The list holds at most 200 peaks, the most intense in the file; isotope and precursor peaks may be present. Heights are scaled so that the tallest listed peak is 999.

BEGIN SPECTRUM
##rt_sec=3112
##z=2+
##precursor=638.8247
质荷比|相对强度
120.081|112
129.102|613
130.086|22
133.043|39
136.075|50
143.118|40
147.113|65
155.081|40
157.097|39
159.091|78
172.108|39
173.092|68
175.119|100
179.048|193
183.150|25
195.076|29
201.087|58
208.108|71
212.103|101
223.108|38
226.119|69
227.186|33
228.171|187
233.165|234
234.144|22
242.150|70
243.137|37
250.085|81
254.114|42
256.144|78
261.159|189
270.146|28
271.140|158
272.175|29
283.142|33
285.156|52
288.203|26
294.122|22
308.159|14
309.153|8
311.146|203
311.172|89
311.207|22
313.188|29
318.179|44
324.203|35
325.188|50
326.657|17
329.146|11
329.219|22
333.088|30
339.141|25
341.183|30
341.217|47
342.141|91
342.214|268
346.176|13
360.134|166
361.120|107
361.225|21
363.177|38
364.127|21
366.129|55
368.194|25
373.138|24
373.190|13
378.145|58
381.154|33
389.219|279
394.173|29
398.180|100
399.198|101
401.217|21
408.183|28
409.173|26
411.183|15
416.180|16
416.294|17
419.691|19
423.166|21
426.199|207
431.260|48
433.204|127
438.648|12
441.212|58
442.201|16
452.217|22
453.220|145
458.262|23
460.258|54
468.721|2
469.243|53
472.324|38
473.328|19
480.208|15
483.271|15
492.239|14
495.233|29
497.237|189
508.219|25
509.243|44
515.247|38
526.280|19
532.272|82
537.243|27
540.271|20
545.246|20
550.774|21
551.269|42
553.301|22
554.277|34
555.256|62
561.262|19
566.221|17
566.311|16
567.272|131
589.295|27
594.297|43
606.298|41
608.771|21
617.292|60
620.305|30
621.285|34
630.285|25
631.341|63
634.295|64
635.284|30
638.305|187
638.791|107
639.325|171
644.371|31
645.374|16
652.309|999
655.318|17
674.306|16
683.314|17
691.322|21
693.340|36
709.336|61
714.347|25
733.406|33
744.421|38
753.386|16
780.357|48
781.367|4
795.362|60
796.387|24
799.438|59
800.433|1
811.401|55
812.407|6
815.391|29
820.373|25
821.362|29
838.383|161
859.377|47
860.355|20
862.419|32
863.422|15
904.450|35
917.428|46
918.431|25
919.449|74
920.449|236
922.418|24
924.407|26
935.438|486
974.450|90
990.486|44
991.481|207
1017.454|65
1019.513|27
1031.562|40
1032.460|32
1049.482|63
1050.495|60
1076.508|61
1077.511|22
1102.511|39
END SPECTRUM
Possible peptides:
1. VKNPWPNVDAH (0.99)
Elemental formula: C58H85N17O16
Theoretical neutral mass: 1275.6360 Da
Precursor mass error: -0.9 ppm
Matched intensity: 31%
Bonds covered: 8 of 10
Measured neutral mass: 1275.635 Da
Termini: one end was not made by the enzyme
Stretches of unproven order: D9-H11
Fragment matches:
imm. W: 159.091
b2: 228.171
int(PNV): 311.172
b3-H2O: 324.203
b3-NH3: 325.188
y6++: 326.657
int(NVD): 329.146
y3: 342.141
b3: 342.214
int(NPW): 398.180
y7-NH3++: 411.183
y7++: 419.691
int(PNVD): 426.199
y4: 441.212
int(NPWP): 495.233
int(PNVDA): 497.237
int(KNPW): 526.280
y5-H2O: 537.243
y5: 555.256
y10++: 589.295
y6-H2O: 634.295
y6-NH3: 635.284
y6: 652.309
int(PWPNVD): 709.336
y7-H2O: 820.373
y7-NH3: 821.362
y7: 838.383
y8-H2O: 917.428
y8-H2O M+1: 918.431
y8: 935.438
y9-NH3: 1032.460
y9: 1049.482

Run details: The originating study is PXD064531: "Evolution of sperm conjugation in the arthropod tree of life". Proteolysis was carried out with trypsin. Instrument = Orbitrap Fusion Lumos.